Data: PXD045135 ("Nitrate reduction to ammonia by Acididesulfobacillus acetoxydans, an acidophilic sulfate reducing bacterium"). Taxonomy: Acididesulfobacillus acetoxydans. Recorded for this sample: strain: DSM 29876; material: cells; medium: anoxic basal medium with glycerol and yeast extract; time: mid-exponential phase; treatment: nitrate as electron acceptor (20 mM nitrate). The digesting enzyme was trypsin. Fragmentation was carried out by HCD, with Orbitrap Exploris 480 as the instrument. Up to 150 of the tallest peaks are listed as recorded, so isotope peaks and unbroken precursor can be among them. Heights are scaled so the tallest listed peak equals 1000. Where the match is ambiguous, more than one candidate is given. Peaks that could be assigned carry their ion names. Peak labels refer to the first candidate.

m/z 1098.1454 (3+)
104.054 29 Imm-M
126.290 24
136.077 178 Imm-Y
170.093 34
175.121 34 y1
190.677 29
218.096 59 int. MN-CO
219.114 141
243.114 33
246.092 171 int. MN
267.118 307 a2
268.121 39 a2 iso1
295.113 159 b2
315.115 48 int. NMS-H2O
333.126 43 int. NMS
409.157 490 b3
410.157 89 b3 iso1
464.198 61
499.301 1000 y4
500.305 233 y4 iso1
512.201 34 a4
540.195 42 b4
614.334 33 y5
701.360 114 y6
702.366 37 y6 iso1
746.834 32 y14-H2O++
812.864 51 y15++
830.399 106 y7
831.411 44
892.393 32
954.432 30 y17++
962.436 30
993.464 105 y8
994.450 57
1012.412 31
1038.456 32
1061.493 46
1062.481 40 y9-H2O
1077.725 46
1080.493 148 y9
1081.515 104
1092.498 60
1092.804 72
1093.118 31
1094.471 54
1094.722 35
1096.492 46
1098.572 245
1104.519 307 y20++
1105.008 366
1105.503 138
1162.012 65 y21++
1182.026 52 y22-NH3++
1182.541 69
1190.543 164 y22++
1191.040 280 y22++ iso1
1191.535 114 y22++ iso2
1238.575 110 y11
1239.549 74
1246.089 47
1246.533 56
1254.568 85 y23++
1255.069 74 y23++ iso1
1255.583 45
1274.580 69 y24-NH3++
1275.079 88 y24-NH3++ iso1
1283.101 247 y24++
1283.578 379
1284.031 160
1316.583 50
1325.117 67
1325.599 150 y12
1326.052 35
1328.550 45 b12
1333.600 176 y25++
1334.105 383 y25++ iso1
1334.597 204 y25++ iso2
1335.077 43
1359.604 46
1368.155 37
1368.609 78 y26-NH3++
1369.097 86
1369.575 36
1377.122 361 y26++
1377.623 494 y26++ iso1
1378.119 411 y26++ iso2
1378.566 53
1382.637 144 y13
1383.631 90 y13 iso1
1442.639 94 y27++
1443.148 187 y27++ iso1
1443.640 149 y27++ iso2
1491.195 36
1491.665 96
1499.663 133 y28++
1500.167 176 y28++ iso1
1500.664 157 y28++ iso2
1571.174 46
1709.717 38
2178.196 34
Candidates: {"YMNMSTGQGDSRGPWNQGSGTSYESDPNLR": "99%"}
Molecular formula: C135H202N42O51S2 | Calculated monoisotopic mass: 3291.3946 Da | Precursor error: +6.0 ppm | Matched intensity: 72% | Backbone bonds with an ion: 22 of 29 | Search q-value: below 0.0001 | Protein match: Catalase (DEACI_1296, A0A8S0VWA6) | Location: 196-225 | Neutral mass: 3291.414 Da